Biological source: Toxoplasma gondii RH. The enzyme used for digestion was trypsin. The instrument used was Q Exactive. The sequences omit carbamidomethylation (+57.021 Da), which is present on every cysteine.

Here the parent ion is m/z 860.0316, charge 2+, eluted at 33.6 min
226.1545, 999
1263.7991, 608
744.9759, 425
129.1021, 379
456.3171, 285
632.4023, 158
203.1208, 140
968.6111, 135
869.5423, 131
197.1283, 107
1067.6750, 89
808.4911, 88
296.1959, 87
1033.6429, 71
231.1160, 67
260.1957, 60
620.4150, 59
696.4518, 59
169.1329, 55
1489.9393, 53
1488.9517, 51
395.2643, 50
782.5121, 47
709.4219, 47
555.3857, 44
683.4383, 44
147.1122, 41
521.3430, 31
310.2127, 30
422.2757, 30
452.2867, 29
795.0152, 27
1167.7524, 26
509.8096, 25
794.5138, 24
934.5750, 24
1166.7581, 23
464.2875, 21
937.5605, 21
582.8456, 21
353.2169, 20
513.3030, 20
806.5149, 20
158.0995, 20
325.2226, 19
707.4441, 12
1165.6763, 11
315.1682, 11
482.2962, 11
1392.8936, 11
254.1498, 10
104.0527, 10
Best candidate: MVPKPVVVSVQVPVLK, probability 99%
Elemental formula: C81H143N19O19S
Calculated mass: 1718.0528 Da
Mass error: -2.4 ppm
Matched intensity: 91%
Backbone bonds with an ion: 14 of 15
Protein match: Alveolin domain containing intermediate filament IMC1 (BN1205_024030, A0A0F7V263)
Residues: 345-360
Organism: Toxoplasma gondii
Measured neutral mass: 1718.049 Da
Fragment matches: 147.1122 [y(1)]; 260.1957 [y(2)]; 456.3171 [y(4)]; 555.3857 [y(5)]; 683.4383 [y(6)]; 782.5121 [y(7)]; 869.5423 [y(8)]; 968.6111 [y(9)]; 1067.6750 [y(10)]; 1166.7581 [y(11)]; 1263.7991 [y(12)]; 632.4023 [y(12)++]; 696.4518 [y(13)++]; 1488.9517 [y(14)]; 744.9759 [y(14)++]; 794.5138 [y(15)++]; 231.1160 [b(2)]; 937.5605 [b(9)]; 582.8456 [b(11)++]; 129.1021 [y(1)-H2O]; 509.8096 [b(10)-H2O++]; 203.1208 [a(2)]; 169.1329 [internal-VP-CO]; 197.1283 [internal-VP]; 226.1545 [internal-PK]; 296.1959 [internal-PVV]; 310.2127 [internal-PVL]; 315.1682 [internal-SVQ]; 325.2226 [internal-VPK]; 395.2643 [internal-PVVV]; 422.2757 [internal-VPKP]; 482.2962 [internal-PVVVS]; 521.3430 [internal-PKPVV]; 620.4150 [internal-PKPVVV]; 104.0527 [imm. M]; 795.0152 [y(15)++ iso1]; 1167.7524 [y(11) iso1]